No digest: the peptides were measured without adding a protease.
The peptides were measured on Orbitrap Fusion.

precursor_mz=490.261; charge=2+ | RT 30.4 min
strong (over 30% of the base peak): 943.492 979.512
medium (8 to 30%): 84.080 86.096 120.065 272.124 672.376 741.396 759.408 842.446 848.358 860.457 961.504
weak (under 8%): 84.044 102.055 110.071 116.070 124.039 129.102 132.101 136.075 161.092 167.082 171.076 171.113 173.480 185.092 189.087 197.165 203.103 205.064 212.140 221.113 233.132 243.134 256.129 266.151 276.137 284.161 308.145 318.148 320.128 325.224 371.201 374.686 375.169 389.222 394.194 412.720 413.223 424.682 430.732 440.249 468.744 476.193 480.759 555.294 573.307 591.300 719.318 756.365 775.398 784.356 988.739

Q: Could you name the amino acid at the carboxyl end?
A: T, threonine.

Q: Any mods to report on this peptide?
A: Yes, it has oxidation on M2.

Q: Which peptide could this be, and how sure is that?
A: KM(+15.99)LPSVSTT
Match confidence: 99%

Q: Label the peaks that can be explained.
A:
* 84.080 = Imm-K-NH3
* 86.096 = Imm-L/I
* 102.055 = y1-H2O
* 120.065 = y1
* 203.103 = y2-H2O
* 212.140 = b2-CH4SO
* 221.113 = y2
* 266.151 = internal-PSV-H2O
* 276.137 = b2
* 284.161 = internal-PSV
* 308.145 = y3
* 325.224 = b3-CH4SO
* 371.201 = b7-H2O^2+
* 389.222 = b3
* 430.732 = b8^2+
* 555.294 = b5-H2O
* 573.307 = b5
* 591.300 = y6
* 672.376 = b6
* 741.396 = b7-H2O
* 759.408 = b7
* 842.446 = b8-H2O
* 860.457 = b8
* 979.512 = precursor

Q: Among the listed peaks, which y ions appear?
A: y1, y2, y3 and y6.

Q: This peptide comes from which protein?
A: Zinc finger MYM-type protein 1 (ZMYM1, Q5SVZ6), residues 75 to 83.

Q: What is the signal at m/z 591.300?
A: Ion y6 is the peak at m/z 591.300: the last 6 residues (PSVSTT), charge 1+.